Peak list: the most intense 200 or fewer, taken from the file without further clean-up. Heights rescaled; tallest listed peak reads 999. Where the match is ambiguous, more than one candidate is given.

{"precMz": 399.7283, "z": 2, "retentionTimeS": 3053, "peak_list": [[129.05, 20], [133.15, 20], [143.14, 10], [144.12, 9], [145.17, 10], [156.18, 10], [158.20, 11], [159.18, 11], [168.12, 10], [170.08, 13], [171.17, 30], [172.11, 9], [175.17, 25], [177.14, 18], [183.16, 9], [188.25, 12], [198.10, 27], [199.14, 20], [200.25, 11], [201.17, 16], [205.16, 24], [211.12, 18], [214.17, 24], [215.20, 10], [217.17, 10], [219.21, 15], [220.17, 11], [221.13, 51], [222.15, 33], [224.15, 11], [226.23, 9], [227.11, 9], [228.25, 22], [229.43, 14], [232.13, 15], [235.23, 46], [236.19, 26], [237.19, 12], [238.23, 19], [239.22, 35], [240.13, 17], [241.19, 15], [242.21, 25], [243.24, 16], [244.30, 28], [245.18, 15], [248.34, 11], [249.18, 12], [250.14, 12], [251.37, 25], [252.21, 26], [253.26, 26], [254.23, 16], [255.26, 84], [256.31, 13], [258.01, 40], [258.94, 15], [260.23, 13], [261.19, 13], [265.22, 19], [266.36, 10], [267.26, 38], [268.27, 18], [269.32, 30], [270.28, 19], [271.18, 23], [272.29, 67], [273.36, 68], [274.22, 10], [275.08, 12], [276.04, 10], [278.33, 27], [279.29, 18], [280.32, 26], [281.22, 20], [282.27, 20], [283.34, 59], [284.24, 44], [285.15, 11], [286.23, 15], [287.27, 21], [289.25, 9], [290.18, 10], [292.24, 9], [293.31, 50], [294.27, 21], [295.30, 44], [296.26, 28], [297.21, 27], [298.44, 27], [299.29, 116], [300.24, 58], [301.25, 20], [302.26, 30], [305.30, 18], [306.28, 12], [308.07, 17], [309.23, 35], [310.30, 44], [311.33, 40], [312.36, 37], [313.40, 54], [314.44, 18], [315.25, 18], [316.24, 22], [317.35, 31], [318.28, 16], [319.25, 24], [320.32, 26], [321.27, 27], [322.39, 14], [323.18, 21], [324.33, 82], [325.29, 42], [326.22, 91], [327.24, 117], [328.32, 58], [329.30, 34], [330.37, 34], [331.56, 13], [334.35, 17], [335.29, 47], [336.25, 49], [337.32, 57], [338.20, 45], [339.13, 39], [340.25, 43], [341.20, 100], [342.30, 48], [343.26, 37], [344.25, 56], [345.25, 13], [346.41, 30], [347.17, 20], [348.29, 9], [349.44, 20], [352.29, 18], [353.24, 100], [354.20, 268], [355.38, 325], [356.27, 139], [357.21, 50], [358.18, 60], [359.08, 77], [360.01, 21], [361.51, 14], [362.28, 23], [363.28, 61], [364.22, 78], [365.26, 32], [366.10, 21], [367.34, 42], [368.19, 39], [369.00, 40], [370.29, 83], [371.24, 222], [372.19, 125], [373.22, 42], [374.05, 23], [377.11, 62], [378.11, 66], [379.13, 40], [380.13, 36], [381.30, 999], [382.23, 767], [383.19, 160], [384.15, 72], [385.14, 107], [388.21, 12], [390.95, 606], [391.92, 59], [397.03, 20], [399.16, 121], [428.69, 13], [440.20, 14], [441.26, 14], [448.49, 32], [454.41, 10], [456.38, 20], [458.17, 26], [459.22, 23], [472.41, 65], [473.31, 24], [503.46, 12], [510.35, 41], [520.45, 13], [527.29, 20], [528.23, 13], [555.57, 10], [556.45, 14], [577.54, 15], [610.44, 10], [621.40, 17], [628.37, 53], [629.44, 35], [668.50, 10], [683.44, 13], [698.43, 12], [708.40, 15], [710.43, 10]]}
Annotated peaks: 175.17 -> y1 | 628.37 -> y6 | 171.17 -> b2 | 242.21 -> b3 | 341.20 -> b4 | 527.29 -> b6 | 255.26 -> y2-NH3 | 214.17 -> a3 | 390.95 -> p-H2O^2
Match: LGAVEGPR [medium]
Precursor neutral mass: 797.442 Da

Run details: Species: Homo sapiens. Sample details: material: blood serum. The protein sample was treated with trypsin for digestion. MS/MS acquired on LTQ Orbitrap Velos. Fragments were measured at unit resolution, so match them within 0.5 m/z.